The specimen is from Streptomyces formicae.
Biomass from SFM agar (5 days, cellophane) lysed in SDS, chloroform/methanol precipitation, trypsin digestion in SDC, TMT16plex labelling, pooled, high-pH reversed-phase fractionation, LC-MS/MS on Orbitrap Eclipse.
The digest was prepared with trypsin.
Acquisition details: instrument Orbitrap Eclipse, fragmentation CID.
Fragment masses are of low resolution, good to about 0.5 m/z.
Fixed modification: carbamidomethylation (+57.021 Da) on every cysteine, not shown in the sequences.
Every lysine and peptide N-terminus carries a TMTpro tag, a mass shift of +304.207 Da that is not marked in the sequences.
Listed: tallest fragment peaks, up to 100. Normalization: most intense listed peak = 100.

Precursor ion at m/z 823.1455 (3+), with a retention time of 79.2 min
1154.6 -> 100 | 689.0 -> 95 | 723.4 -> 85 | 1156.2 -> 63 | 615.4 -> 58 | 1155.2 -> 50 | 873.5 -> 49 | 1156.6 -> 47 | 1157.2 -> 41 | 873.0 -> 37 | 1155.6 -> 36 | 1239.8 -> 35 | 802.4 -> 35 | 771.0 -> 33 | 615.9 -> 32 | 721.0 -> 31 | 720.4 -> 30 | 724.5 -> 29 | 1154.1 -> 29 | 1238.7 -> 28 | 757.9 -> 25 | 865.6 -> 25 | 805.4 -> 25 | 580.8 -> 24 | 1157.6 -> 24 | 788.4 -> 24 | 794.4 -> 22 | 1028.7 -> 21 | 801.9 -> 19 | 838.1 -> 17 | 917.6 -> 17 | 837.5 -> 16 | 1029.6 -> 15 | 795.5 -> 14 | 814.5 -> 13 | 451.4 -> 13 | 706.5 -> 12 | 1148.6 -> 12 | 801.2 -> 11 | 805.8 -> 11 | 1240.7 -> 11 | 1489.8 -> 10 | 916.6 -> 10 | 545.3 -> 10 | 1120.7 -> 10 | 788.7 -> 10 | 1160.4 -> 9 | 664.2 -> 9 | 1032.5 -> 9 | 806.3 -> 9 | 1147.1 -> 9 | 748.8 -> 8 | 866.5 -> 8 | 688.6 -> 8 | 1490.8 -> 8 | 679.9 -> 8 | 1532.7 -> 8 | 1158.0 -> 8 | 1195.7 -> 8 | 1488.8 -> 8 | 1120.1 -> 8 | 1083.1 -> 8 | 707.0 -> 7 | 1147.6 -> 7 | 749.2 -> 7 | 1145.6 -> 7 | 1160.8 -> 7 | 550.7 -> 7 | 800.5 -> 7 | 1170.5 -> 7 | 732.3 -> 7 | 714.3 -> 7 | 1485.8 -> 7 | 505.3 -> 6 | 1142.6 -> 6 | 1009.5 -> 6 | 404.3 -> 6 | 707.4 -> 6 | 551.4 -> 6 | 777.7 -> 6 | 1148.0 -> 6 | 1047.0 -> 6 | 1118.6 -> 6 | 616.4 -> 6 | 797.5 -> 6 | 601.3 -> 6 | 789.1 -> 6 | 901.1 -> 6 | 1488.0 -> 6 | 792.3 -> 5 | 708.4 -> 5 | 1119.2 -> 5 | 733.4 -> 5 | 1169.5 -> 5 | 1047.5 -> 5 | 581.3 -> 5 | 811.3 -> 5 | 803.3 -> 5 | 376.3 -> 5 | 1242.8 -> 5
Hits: {"AEYKEPLYAAPPLLQR": "99%"}
Modifications: only the fixed ones | Monoisotopic mass: 2466.4132 Da | Explained intensity: 28% | Organism: Streptomyces formicae | Measured neutral mass: 2466.415 Da | Residues the ladder does not order: Y3-E5, P11-L14
Peaks accounted for: 376.3 (b1+) | 505.3 (b2+) | 615.4 (b5++) | 664.2 (b6++) | 706.5 (y6-NH3+) | 720.4 (b7++) | 723.4 (y6+) | 724.5 (y6+ isotope) | 794.4 (y7+) | 795.5 (y7+ isotope) | 802.4 (b8++) | 837.5 (b9++) | 865.6 (y8+) | 866.5 (y8+ isotope) | 873.5 (b10++) | 1028.7 (y9+) | 1029.6 (y9+ isotope) | 1083.1 (b14++) | 1147.1 (b15++) | 1238.7 (y11+)